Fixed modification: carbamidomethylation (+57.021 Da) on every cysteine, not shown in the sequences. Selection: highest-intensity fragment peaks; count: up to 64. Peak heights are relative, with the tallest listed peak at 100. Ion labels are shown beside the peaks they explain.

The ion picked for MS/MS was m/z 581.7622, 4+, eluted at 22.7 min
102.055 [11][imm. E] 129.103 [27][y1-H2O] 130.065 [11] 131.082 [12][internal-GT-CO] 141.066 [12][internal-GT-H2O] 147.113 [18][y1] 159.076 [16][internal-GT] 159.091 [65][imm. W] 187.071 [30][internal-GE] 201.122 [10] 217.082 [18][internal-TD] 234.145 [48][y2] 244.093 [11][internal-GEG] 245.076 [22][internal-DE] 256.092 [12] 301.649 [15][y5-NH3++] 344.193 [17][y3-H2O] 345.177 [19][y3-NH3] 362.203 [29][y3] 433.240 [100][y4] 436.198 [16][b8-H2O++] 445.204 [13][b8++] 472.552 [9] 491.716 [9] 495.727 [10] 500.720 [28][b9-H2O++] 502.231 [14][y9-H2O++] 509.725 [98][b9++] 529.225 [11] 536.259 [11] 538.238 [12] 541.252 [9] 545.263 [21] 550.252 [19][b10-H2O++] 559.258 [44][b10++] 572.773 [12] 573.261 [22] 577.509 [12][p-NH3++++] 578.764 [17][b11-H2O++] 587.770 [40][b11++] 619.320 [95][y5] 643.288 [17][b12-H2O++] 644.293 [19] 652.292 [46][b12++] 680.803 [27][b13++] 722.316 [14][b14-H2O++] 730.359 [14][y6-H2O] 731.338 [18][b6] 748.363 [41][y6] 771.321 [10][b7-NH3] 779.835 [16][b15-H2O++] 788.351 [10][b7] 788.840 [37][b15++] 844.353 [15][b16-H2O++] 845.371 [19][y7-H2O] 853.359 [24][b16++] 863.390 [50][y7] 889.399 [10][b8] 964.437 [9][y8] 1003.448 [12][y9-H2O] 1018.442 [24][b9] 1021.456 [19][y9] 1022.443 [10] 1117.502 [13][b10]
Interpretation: KRDEDSGTEVGEGTDEWAQSK
P(correct): 0.99
Molecular formula: C94H146N28O41; Precursor error: -0.1 ppm; Measured neutral mass: 2323.020 Da

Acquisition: Experimental condition: run type: standard. Ion dissociation was performed by HCD. Material: synthetic peptides.